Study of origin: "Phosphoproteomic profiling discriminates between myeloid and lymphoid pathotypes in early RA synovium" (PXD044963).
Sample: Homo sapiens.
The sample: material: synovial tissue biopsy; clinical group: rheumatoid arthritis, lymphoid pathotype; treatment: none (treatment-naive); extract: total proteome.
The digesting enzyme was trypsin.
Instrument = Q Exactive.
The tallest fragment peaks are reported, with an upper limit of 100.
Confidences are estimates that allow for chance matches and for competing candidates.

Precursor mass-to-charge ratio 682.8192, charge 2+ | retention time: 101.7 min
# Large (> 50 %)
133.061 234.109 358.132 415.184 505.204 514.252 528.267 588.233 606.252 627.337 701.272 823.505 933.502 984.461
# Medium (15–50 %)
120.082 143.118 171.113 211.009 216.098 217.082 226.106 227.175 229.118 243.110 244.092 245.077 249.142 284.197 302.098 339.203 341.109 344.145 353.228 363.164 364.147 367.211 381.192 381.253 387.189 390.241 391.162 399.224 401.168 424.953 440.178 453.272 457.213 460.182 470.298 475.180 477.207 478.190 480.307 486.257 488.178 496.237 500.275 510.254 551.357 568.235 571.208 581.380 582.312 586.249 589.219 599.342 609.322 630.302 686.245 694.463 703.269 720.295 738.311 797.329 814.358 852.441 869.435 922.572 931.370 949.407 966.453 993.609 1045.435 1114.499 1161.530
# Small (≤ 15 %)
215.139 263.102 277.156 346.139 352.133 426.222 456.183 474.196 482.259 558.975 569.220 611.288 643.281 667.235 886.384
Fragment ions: y1 = 133.061, y2 = 234.109, y6 = 738.311, b2 = 171.113, b3 = 284.197, b4 = 399.224, b5 = 528.267, b6 = 627.337, b8 = 869.435, b9 = 984.461, y2-H2O = 216.098, y2-NH3 = 217.082, y3-H2O = 363.164, y3-NH3 = 364.147, y4-H2O = 478.190, y5-H2O = 606.252, y6-H2O = 720.295, b5-H2O = 510.254, b6-H2O = 609.322, b9-H2O = 966.453, b10-NH3 = 1114.499, a2 = 143.118, a5 = 500.275, a6 = 599.342, internal DEV = 344.145, internal QDF = 391.162, internal NQDF = 505.204, immonium F = 120.082
Putative peptide: GLIDEVNQDFTN
Conf.: 99%
PTMs: none | Calculated mass: 1363.6256 Da | Mass error: -1.3 ppm | From protein: Fibrinogen alpha chain (FGA, P02671) | Taxon: Homo sapiens | Order not fixed by the main ion series: G1-L2, N7-Q8